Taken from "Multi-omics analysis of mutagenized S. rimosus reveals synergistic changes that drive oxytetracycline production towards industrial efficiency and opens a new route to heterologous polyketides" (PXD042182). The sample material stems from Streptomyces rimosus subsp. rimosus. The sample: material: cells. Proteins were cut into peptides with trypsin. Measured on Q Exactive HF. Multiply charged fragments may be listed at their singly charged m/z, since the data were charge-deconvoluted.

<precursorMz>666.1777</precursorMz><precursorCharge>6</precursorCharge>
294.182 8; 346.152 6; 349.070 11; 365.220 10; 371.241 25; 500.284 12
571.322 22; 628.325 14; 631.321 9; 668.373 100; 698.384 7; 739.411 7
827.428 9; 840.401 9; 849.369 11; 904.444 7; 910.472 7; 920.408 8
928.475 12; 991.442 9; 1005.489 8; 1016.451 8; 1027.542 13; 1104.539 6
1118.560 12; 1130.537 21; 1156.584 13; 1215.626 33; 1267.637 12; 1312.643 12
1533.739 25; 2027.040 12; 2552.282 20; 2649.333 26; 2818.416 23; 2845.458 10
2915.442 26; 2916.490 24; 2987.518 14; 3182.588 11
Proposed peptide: HEPPVAEEPVRYEPPITEEPVRHEPPVAAAPAEPVR [0.90]
Modified residues: none
Calculated mass: 3991.0228 Da
Precursor mass error: -0.1 ppm
Cleavages seen: 10 of 35
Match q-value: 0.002
Protein match: Phthiocerol synthesis polyketide synthase type I PpsE (ppsE1, A0ABY3YRZ8)
Position in protein: 1028-1063
Measured neutral mass: 3991.023 Da
Explained peaks: 371.241 y3, 500.284 y4, 571.322 y5, 668.373 y6, 739.411 y7, 631.321 b6, 1533.739 b13, 2552.282 b22, 2915.442 b25, 3182.588 b28, 346.152 b3-H2O, 1267.637 b22-H2O 2+, 294.182 internal PPV, 365.220 internal PPVA, 2916.490 b25 isotope